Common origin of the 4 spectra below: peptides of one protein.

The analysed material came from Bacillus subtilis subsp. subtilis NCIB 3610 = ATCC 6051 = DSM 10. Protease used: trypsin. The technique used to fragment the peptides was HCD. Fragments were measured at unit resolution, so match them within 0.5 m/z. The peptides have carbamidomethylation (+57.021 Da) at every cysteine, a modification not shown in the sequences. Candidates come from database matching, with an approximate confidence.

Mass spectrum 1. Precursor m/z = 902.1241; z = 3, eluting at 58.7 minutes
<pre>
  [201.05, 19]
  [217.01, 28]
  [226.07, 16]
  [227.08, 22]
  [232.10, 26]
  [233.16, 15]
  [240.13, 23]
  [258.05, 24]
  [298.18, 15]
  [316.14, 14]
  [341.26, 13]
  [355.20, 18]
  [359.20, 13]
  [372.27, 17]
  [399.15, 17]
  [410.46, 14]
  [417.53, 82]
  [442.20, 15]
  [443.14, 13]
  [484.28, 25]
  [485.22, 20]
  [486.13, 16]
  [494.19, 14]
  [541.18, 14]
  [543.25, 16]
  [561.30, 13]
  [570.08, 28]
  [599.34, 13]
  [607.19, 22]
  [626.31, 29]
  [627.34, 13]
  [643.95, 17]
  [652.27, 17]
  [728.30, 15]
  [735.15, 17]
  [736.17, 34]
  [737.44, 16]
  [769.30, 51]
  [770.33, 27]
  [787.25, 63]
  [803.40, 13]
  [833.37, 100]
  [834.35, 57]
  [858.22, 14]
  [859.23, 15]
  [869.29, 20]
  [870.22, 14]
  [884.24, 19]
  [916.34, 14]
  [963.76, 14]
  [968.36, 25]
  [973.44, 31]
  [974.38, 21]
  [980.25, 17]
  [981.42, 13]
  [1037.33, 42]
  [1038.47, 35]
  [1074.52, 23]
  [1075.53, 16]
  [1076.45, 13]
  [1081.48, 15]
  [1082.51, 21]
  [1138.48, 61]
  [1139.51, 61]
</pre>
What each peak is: 232.10: y2, 494.19: y4, 607.19: y5, 736.17: y6, 833.37: y7, 980.25: y8, 1037.33: y9, 227.08: b2, 355.20: b3, 484.28: b4, 869.29: b8, 968.36: b9, 1081.48: b10, 626.31: b12++, 1138.48: y10 or b11, 870.22: b8 M+1, 981.42: y8 M+1, 1038.47: y9 M+1
Rank 1: LLQENGVDVIGISEVTGFPEIM[Oxidation]DGR
Est. probability: 99%

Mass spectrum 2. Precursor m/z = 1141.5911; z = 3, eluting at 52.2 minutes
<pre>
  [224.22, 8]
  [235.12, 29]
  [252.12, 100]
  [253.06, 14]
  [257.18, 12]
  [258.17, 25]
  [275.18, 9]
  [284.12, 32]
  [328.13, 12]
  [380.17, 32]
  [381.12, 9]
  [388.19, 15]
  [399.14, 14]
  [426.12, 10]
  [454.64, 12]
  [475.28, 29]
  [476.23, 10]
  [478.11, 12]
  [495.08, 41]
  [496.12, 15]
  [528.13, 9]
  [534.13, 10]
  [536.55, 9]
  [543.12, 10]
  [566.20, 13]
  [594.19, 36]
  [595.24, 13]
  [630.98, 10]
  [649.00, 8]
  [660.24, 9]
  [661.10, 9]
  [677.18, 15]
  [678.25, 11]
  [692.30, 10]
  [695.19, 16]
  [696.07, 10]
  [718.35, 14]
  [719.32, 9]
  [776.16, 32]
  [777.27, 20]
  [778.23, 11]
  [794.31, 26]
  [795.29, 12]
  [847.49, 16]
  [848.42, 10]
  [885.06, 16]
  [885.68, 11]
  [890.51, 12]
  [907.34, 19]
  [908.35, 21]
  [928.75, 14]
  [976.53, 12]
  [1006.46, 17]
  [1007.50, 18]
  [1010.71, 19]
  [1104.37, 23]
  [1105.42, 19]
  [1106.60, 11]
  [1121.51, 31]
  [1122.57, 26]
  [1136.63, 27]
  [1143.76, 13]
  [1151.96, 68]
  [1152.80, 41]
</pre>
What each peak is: 275.18: y2, 388.19: y3, 475.28: y4, 718.35: y7, 847.49: y8, 976.53: y9, 885.06: y16++, 928.75: y17++, 1151.96: y21++, 252.12: b2, 380.17: b3, 495.08: b4, 594.19: b5, 695.19: b6, 794.31: b7, 907.34: b8, 1006.46: b9, 1121.51: b10, 257.18: y2-H2O, 478.11: b4-NH3, 677.18: b6-H2O, 776.16: b7-H2O, 1104.37: y10 or b10-NH3, 381.12: b3 M+1, 476.23: y4 M+1, 496.12: b4 M+1, 595.24: b5 M+1, 777.27: b7-H2O M+1, 795.29: b7 M+1, 848.42: y8 M+1, 1122.57: b10 M+1
Rank 1: NHQDVTVIVDPADYSPVLNQIKEEGSVSLQK
Est. probability: 99%

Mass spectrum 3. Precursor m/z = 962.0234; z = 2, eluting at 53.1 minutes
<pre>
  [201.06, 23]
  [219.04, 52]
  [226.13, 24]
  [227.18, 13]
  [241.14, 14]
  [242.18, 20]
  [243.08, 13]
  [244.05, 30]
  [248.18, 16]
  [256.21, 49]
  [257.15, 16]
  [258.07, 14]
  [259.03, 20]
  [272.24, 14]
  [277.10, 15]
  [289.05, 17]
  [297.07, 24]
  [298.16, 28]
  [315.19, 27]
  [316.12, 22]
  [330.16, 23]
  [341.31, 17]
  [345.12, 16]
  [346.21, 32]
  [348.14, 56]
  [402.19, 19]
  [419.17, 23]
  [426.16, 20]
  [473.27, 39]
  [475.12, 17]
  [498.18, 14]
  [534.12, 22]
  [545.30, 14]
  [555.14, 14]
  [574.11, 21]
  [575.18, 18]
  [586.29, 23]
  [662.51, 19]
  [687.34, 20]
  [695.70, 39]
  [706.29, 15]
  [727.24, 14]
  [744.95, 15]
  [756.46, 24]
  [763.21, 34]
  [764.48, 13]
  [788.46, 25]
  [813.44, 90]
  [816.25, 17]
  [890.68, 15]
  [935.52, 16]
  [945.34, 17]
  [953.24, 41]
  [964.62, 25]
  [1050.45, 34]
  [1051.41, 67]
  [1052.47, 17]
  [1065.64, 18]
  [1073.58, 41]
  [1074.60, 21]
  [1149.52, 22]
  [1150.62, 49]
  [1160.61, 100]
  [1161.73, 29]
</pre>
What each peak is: 289.05: y2, 402.19: y3, 473.27: y4, 586.29: y5, 756.46: y7, 813.44: y8, 1073.58: y10, 1160.61: y11, 695.70: y13++, 788.46: y15++, 219.04: b2, 348.14: b3, 419.17: b4, 534.12: b5, 763.21: b7, 201.06: b2-H2O, 330.16: b3-H2O, 945.34: b9-H2O, 1149.52: b11-H2O, 953.24: prec-H2O++, 1074.60: y10 M+1, 1161.73: y11 M+1
Rank 1: AFEADKTSIFGGIIALNR
Est. probability: 99%

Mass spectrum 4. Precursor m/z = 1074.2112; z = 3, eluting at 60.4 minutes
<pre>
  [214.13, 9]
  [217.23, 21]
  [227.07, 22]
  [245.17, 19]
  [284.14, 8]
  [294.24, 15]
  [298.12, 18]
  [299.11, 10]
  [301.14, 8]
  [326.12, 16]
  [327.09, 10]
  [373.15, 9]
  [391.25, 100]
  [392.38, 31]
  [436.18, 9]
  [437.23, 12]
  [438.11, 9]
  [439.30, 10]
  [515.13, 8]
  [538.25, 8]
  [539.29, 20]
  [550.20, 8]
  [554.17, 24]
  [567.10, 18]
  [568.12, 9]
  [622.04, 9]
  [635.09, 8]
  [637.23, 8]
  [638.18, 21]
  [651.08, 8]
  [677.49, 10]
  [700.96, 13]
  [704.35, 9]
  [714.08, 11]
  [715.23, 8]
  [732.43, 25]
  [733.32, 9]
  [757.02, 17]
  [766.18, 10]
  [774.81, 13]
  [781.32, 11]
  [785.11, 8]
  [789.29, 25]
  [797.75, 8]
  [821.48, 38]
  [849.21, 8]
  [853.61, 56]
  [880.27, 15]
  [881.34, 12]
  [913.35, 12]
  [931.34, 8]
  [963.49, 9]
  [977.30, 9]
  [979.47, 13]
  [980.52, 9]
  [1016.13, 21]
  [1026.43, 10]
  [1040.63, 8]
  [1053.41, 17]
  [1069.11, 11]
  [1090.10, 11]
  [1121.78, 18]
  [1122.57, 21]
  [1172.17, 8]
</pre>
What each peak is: 294.24: y2, 391.25: y3, 554.17: y4, 781.32: y6, 880.27: y7, 979.47: y8, 931.34: y24+++, 301.14: b3, 567.10: b5, 714.08: b6, 785.11: b7, 913.35: b8, 1026.43: b9, 635.09: b11++, 1121.78: b20++, 373.15: y3-H2O, 550.20: b5-NH3, 284.14: b5++ or b3-NH3, 732.43: b13++ or y19+++, 392.38: y3 M+1, 568.12: b5 M+1, 980.52: y8 M+1
Rank 1: GNEEHM[Oxidation]AQINEHGIQPIDLVVVNLYPFK
Est. probability: 99%

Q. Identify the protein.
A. Bifunctional purine biosynthesis protein PurH (purH, P12048).

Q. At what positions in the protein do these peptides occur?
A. LLQENGVDVIGISEVTGFPEIMDGR (39-63), GNEEHMAQINEHGIQPIDLVVVNLYPFK (80-107), NHQDVTVIVDPADYSPVLNQIKEEGSVSLQK (138-168), AFEADKTSIFGGIIALNR (294-311).

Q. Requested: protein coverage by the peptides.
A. Of 512 residues, they cover 102 (20%).